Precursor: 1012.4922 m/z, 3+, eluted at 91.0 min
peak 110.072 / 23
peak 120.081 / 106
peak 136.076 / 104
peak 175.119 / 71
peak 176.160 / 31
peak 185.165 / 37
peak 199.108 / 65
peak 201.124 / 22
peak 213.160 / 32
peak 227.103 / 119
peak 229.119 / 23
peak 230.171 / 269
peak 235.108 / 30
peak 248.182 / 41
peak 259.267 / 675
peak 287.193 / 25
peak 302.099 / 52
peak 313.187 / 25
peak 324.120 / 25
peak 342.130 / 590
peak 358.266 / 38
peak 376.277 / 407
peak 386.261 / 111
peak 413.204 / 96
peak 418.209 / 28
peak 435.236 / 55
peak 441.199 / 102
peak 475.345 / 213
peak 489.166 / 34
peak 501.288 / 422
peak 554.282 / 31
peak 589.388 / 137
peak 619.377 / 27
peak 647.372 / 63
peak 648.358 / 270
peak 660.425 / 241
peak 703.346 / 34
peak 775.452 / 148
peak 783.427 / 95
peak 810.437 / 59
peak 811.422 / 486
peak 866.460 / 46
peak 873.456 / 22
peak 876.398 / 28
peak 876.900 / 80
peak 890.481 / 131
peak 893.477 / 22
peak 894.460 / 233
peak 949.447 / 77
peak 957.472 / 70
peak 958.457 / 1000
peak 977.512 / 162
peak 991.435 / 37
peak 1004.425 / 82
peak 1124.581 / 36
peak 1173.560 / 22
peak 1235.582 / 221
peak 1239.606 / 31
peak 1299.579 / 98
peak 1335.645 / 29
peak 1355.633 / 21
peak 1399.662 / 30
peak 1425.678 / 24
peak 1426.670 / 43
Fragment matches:
120.08,imm(F)
136.08,imm(Y)
185.17,internal VL-CO
199.11,internal PE-CO
213.16,internal VL
227.10,internal PE
230.17,cleaved tag
235.11,internal FS
287.19,b1
302.10,internal ADD
324.12,internal PED-H2O
342.13,internal PED
358.27,a2
376.28,y1
386.26,b2
441.20,internal PEDV
475.35,y2
489.17,internal M(ox)PED
501.29,b3
554.28,y8-NH3^2
589.39,y3
648.36,b4
660.43,y4
775.45,y5
783.43,a5
811.42,b5
873.46,y6-NH3
890.48,y6
894.46,b6-CH4SO
958.46,b6
977.51,y7
1124.58,y8
1235.58,b9-CH4SO
1239.61,y9
1299.58,b9
1425.68,y11
Putative IDs:
1) (tmt)-GVN(deam)FYM(ox)PEDVLVADDFSN(deam)DANVK(tmt) (confidence 0.99)
Mods: a TMT 6/10/11-plex tag on the N-terminus, deamidation on N3, oxidation on M6, deamidation on N18 and a TMT 6/10/11-plex tag on K23
Mass error: +0.8 ppm
Explained intensity: 77%
Bond coverage: 17 of 22
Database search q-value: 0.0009
Source protein: Phosphoglycerate kinase (pgk, P40924)
Organism: Bacillus subtilis
Neutral mass: 3034.455 Da
Residues the ladder does not order: P7-D9, V10-V12, A13-D14

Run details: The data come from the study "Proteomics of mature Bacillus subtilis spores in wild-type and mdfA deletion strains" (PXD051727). organism=Bacillus subtilis PY79. Conditions of this sample: strain: PY79; material: mature spores; extract: high pH reversed-phase peptide fraction; fraction: 1. The protease used was trypsin. The mass spectrometer used for acquisition was Orbitrap Fusion.